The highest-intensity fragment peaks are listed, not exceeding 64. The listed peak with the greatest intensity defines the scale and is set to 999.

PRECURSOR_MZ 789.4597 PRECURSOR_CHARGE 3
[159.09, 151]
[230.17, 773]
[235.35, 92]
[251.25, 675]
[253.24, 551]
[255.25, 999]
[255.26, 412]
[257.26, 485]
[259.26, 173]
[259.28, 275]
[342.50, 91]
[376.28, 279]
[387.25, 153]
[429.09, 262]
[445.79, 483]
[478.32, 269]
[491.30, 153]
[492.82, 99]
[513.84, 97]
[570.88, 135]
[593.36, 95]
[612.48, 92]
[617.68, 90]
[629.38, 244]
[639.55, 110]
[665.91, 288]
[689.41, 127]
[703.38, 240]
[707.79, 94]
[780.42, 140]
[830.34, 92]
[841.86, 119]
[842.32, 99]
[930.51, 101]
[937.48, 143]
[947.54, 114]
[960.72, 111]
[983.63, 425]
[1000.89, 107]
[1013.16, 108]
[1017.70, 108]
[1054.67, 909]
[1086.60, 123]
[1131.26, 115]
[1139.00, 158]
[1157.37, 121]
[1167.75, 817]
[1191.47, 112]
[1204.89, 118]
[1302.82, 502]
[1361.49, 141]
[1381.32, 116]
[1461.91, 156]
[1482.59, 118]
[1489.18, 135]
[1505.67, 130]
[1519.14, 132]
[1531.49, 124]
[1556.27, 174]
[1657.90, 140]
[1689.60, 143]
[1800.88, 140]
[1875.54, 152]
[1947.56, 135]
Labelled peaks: y(1) 376.28 | y(2) 491.30 | y(4) 703.38 | y(6) 937.48 | b(3)++ 387.25 | b(5) 983.63 | b(6) 1054.67 | b(7) 1167.75 | b(8)++ 665.91 | whole tag 230.17
Possible peptides:
* (tmt)-GEK(tmt)PLALYVFSPDDK(tmt) [very high, 99%]
Modifications: a TMT 6/10/11-plex tag on the N-terminus, a TMT 6/10/11-plex tag on K3 and a TMT 6/10/11-plex tag on K15; Molecular formula: C102[13C]12H179N20[15N]3O30; Theoretical neutral mass: 2365.3502 Da; Explained intensity: 29%; Precursor neutral mass: 2365.357 Da; Order taken from the database: G1-K3, P4-L5, F10-S11, P12-D13

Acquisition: Sampled organism(s): Cyprinodon variegatus. The study asks how the synthetic estrogen ethinyl estradiol changes the liver proteome of adult male sheepshead minnow. Fish were exposed to 100 ng/L ethinyl estradiol or a DMSO solvent control for 7 days. Five pools per treatment, each of three fish, were labelled in one TMT10-plex set and split into 8 fractions. Recorded for this sample: run type: fraction series; material: liver; sex: male; TMT mix: 5 ethinyl estradiol 100 ng/L pools and 5 solvent control (DMSO) pools; time: 7 days exposure. The digest was prepared with trypsin. Recorded on LTQ Orbitrap Elite.